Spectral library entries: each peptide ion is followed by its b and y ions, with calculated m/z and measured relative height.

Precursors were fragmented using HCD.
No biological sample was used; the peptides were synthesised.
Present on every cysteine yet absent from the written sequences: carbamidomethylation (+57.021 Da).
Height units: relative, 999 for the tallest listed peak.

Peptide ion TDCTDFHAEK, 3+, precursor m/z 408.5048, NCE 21
147.113,47 y1
217.082,259 b2
242.629,27 y4(2+)
276.155,21 y2
316.164,257 y5(2+)
347.193,89 y3
373.677,31 y6(2+)
377.113,64 b3
424.201,186 y7(2+)
439.161,6 b7(2+)
484.251,59 y4
504.216,999 y8(2+)
539.201,14 b9(2+)
561.730,553 y9(2+)
593.187,38 b5
631.320,54 y5
746.347,106 y6
847.394,102 y7

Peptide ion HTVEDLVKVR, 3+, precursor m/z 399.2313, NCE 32
175.119,353 y1
201.645,27 y3(2+)
239.114,270 b2
251.179,54 y4(2+)
274.187,288 y2
307.721,49 y5(2+)
338.182,91 b3
365.235,19 y6(2+)
402.282,999 y3
429.756,30 y7(2+)
467.225,118 b4
479.290,32 y8(2+)
501.351,559 y4
529.814,18 y9(2+)
582.252,533 b5
614.435,119 y5
695.336,107 b6
729.462,153 y6
794.404,10 b7
858.504,228 y7
957.573,10 y8

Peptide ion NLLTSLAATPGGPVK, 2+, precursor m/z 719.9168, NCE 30
147.113,45 y1
228.134,646 b2
246.181,4 y2
341.218,617 b3
343.234,72 y3
400.255,59 y4
442.266,158 b4
457.277,38 y5
529.298,42 b5
554.330,999 y6
606.353,44 y13(2+)
642.382,35 b6
655.377,363 y7
713.419,53 b7
726.414,613 y8
784.456,7 b8
797.452,976 y9
885.504,8 b9
910.536,321 y10
997.568,591 y11
1098.615,964 y12
1211.699,295 y13

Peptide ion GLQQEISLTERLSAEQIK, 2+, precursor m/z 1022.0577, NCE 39
147.113,550 y1
171.113,381 b2
260.197,236 y2
299.171,396 b3
427.230,207 b4
556.273,230 b5
675.367,169 y6
944.552,175 y8
1073.595,152 y9
1174.643,388 y10
1287.727,225 y11
1374.759,999 y12
1487.843,486 y13
1616.885,245 y14
1655.860,194 b15
1744.944,171 y15

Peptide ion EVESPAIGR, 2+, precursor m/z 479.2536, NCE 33
175.119,107 y1
229.118,126 b2
232.140,241 y2
257.161,276 y5(2+)
300.677,43 y6(2+)
345.224,149 y3
358.161,29 b3
416.262,186 y4
513.314,999 y5
600.346,569 y6
729.389,725 y7
828.457,15 y8

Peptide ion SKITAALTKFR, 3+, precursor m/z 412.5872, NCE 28
175.119,69 y1
216.134,428 b2
225.645,26 y3(2+)
276.169,131 y4(2+)
286.674,11 b6(2+)
322.187,190 y2
329.218,175 b3
332.711,109 y5(2+)
368.229,238 y6(2+)
393.740,6 b8(2+)
403.748,375 y7(2+)
430.266,21 b4
450.282,271 y3
454.272,976 y8(2+)
501.303,61 b5
510.814,999 y9(2+)
551.330,564 y4
572.340,165 b6
574.861,33 y10(2+)
664.414,219 y5
685.424,33 b7
735.451,198 y6
786.472,4 b8
806.488,275 y7
907.536,125 y8

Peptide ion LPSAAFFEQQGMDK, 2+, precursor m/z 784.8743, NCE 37
147.113,866 y1
211.144,615 b2
262.140,462 y2
298.176,455 b3
369.213,142 b4
440.250,124 b5
450.202,839 y4
578.260,532 y5
706.319,380 y6
835.361,565 y7
982.430,999 y8
1129.498,687 y9
1200.535,567 y10
1271.573,359 y11
1358.604,576 y12